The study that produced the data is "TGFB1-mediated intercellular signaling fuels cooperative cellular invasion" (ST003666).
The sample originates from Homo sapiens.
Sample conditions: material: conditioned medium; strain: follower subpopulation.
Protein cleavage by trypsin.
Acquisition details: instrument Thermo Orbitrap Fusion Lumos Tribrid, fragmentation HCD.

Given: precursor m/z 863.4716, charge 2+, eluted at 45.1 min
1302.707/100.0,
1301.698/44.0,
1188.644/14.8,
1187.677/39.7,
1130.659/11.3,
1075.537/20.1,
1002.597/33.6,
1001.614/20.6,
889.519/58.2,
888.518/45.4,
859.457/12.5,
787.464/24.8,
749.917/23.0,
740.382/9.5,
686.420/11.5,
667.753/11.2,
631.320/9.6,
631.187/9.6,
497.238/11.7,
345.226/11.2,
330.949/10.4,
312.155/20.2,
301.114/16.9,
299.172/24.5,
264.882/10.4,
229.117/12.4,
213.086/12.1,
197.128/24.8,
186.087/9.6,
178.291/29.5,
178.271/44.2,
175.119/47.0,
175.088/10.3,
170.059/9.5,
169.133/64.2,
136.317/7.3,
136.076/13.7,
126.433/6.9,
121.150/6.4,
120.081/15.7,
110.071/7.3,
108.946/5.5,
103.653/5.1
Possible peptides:
* IDPVNGQ[Deamidated]ITTIAVLDR [0.70]
* IDPVN[Deamidated]GQITTIAVLDR [0.25]
Source protein: Cadherin-2 (CDH2, P19022); Species: Homo sapiens; Precursor neutral mass: 1724.929 Da
Peak annotations under the best match: y1 (175.12) | y6 (686.42) | y7 (787.46) | y8 (888.52) | y9 (1001.61) | y10 (1130.66) | y11 (1187.68) | y12 (1301.70) | b2 (229.12) | internal-NGQ[Deamidated] (301.11) | internal-DPV (312.16) | internal-PVNGQ[Deamidated] (497.24)